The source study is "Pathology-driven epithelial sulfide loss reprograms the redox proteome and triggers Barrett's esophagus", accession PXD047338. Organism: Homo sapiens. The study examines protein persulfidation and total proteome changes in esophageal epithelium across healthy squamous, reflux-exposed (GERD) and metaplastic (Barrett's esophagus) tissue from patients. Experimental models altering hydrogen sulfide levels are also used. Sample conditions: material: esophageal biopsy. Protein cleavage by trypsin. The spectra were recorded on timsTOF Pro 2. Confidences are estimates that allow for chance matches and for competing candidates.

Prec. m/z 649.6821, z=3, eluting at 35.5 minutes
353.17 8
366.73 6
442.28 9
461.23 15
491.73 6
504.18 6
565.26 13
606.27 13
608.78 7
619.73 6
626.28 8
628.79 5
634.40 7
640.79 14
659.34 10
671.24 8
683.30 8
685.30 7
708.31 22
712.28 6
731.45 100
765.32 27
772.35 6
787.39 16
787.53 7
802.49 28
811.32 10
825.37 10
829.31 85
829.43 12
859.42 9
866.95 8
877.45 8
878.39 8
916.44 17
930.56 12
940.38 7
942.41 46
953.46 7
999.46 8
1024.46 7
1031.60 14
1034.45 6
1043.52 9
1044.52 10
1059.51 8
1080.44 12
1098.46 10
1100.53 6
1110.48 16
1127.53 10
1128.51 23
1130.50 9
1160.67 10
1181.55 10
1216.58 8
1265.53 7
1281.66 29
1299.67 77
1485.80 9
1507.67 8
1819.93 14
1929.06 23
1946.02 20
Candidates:
#1 KSTGSPTQETQAPFIAKR (90%)
Elemental formula: C84H139N25O28
Calculated mass: 1946.0221 Da
Intensity explained: 28%
Source protein: Isoform 2 of Zinc finger protein 185 (ZNF185, O15231-2)
Position in protein: 62-79
Taxon: Homo sapiens
Peak identities: b5 = 461.23 | b12(2+) = 608.78 | y5 = 634.40 | b7 = 659.34 | y6 = 731.45 | b8 = 787.39 | y7 = 802.49 | b9 = 916.44 | y8 = 930.56 | b10-H2O = 999.46 | y9 = 1031.60 | b11-H2O = 1127.53 | b11-NH3 = 1128.51 | b12 = 1216.58